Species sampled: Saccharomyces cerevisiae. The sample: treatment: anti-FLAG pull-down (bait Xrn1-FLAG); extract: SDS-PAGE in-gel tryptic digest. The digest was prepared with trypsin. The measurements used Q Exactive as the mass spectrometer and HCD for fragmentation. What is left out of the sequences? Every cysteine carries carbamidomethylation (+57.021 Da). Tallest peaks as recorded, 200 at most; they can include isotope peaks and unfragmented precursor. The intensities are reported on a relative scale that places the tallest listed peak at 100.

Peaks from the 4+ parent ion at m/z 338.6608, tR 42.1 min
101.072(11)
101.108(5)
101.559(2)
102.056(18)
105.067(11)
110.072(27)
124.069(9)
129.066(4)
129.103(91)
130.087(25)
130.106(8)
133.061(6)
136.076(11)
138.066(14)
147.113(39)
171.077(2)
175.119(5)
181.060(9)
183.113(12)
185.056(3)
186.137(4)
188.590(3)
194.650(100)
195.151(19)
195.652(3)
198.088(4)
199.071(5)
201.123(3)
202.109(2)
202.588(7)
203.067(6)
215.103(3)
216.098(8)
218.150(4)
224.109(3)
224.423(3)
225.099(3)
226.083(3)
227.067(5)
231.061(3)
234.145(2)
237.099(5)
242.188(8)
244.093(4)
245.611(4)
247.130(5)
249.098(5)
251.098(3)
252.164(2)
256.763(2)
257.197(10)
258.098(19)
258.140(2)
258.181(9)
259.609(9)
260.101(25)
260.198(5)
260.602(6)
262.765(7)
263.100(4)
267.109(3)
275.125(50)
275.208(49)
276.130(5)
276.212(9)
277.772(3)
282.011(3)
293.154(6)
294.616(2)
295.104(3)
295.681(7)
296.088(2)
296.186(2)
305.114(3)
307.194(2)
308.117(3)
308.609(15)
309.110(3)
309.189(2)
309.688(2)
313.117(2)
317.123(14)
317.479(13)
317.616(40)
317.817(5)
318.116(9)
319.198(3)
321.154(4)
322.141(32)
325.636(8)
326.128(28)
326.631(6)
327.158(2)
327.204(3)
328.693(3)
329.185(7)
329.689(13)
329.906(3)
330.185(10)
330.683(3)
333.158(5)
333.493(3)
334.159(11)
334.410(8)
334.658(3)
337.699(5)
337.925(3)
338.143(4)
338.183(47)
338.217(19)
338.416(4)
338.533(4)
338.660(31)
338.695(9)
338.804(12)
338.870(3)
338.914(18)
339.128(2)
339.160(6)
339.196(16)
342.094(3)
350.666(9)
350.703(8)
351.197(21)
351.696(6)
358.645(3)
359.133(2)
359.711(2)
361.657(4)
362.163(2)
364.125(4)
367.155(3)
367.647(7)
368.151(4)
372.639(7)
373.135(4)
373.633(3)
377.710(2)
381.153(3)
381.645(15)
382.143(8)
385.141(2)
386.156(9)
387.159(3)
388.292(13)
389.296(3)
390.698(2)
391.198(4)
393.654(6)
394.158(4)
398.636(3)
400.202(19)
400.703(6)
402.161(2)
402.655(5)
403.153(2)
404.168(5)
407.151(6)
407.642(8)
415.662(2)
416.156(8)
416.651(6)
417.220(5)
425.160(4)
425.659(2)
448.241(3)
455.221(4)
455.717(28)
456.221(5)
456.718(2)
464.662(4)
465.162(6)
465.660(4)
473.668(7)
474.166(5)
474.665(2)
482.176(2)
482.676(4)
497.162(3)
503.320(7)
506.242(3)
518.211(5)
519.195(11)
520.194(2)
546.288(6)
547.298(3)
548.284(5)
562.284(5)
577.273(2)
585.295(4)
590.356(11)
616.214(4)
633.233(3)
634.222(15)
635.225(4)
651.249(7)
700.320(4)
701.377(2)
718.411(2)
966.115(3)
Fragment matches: 147.113: y1 +K, 275.208: y2 +K, 388.292: y3 +I, 194.650: y3++, 503.320: y4 +D, 252.164: y4++, 590.356: y5 +S, 295.681: y5++, 718.411: y6 +Q, 359.711: y6++, 417.220: y7++ +D, 275.125: b2 +HH, 138.066: b2++, 404.168: b3 +E, 202.588: b3++, 519.195: b4 +N[Deamidated], 260.101: b4++, 634.222: b5 +D, 317.616: b5++, 381.645: b6++ +Q, 425.160: b7++ +S, 482.676: b8++ +D, 129.103: y1-H2O, 130.087: y1-NH3, 257.197: y2-H2O, 258.181: y2-NH3, 186.137: y3-NH3++, 701.377: y6-NH3, 350.703: y6-H2O++, 351.197: y6-NH3++, 386.156: b3-H2O, 251.098: b4-H2O++, 616.214: b5-H2O, 308.609: b5-H2O++, 372.639: b6-H2O++, 373.135: b6-NH3++, 416.156: b7-H2O++, 416.651: b7-NH3++, 473.668: b8-H2O++, 247.130: a2, 334.159: precursor-H2O++++, 338.660: precursor++++, 185.056: SD-H2O internal, 198.088: QS-H2O internal, 203.067: SD internal, 216.098: QS internal, 231.061: N[Deamidated]D internal, 242.188: IK internal, 244.093: DQ internal, 249.098: HE-H2O internal, 267.109: HE internal, 497.162: HEN[Deamidated]D internal, 101.072: Imm-Q, 101.108: Imm-K, 102.056: Imm-E, 110.072: Imm-H, 130.106: y1-H2O 13C, 195.151: y3++ 13C, 195.652: y3++ 13C2, 260.602: b4++ 13C, 276.130: b2 13C, 276.212: y2 13C, 309.110: b5-H2O++ 13C, 318.116: b5++ 13C, 334.410: precursor-H2O++++ 13C, 334.658: precursor-H2O++++ 13C2, 351.696: y6-NH3++ 13C, 373.633: b6-NH3++ 13C, 382.143: b6++ 13C, 387.159: b3-H2O 13C, 389.296: y3 13C, 425.659: b7++ 13C, 474.166: b8-H2O++ 13C, 474.665: b8-H2O++ 13C2, 520.194: b4 13C, 635.225: b5 13C
Rank 1: HHEN[Deamidated]DQSDIKK
Estimated confidence: very strong
Mods: deamidation on N4; Elemental formula: C55H86N18O22; Calculated monoisotopic mass: 1350.6164 Da; Intensity explained: 56%; Source protein: RNA polymerase-associated protein RTF1 (RTF1, P53064); Protein positions: 440-450; Measured neutral mass: 1350.614 Da